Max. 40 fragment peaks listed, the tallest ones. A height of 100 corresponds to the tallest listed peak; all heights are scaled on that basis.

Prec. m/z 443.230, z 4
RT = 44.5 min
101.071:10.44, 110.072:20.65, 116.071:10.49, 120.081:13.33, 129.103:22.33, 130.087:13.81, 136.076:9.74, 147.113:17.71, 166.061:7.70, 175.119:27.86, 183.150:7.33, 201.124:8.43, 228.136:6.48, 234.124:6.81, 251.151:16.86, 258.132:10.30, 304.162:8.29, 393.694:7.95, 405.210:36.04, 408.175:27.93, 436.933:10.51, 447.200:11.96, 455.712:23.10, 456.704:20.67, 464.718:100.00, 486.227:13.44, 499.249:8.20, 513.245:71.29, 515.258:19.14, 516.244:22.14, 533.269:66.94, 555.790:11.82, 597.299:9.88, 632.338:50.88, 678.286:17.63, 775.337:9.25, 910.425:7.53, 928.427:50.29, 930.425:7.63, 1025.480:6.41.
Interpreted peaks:
Q immonium: 101.071
H immonium: 110.072
F immonium: 120.081
y1: 175.119
int. VQ: 228.136
b2: 251.151
y4-H2O^2: 258.132
y2: 304.162
y3: 405.210
b8-H2O^2: 455.712
b8^2: 464.718
b9^2: 513.245
y4-H2O: 515.258
y4-NH3: 516.244
y4: 533.269
y5: 632.338
b8-H2O: 910.425
b8: 928.427
b9: 1025.480
Peptide: LHGRSFDDPIVQTER, probability 0.99
Modifications: none
Molecular formula: C76H120N24O25
Calculated mass: 1768.8856 Da
Explained intensity: 68%
Backbone bonds with an ion: 8 of 14
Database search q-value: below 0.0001
Source protein: Heat shock 70 kDa protein 4L (Hspa4l, P48722)
Protein positions: 70-84
Organism: Mus musculus
Measured neutral mass: 1768.891 Da
Residues the ladder does not order: L1-H2, G3-D8

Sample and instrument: Sample: Mus musculus. Sample details: strain: C57BL/10J; extract: SDS lysate, MED FASP LysC and trypsin digest. The proteins underwent trypsin digestion. Acquisition: HCD on Q Exactive HF.